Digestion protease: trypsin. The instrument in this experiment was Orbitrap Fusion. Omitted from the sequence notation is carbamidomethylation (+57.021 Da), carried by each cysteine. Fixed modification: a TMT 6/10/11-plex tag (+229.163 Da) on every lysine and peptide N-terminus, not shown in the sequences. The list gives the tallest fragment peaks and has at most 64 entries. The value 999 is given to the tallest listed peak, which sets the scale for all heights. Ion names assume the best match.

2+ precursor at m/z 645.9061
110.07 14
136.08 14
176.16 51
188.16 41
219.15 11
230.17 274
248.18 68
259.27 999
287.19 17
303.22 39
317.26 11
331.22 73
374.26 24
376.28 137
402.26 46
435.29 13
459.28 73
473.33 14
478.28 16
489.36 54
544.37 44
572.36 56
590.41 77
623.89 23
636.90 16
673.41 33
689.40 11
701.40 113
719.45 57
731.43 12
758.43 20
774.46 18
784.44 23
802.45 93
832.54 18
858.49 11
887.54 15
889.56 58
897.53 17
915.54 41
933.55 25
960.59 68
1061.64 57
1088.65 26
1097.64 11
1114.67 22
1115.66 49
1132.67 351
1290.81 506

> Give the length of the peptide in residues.
It has 8 residues.

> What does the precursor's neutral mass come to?
1289.798 Da, the result of (m/z minus 1.00728) times 2.

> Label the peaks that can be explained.
  230.17 cleaved tag
  303.22 a1
  331.22 b1
  374.26 a2
  376.28 y1
  402.26 b2
  459.28 b3
  489.36 y2
  544.37 a4
  572.36 b4
  590.41 y3
  636.90 precursor-H2O²⁺
  673.41 a5
  701.40 b5
  719.45 y4
  774.46 a6
  784.44 b6-H2O
  802.45 b6
  832.54 y5
  887.54 a7
  889.56 y6
  897.53 b7-H2O
  915.54 b7
  960.59 y7
  1290.81 precursor

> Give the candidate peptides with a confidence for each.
{"TAGLETLK": "very strong"}

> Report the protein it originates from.
Glutamate-1-semialdehyde 2,1-aminomutase (hemL, P30949), residues 309 to 316.

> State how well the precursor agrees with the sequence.
The calculated m/z comes out at 645.9053, for an error of +1.2 ppm.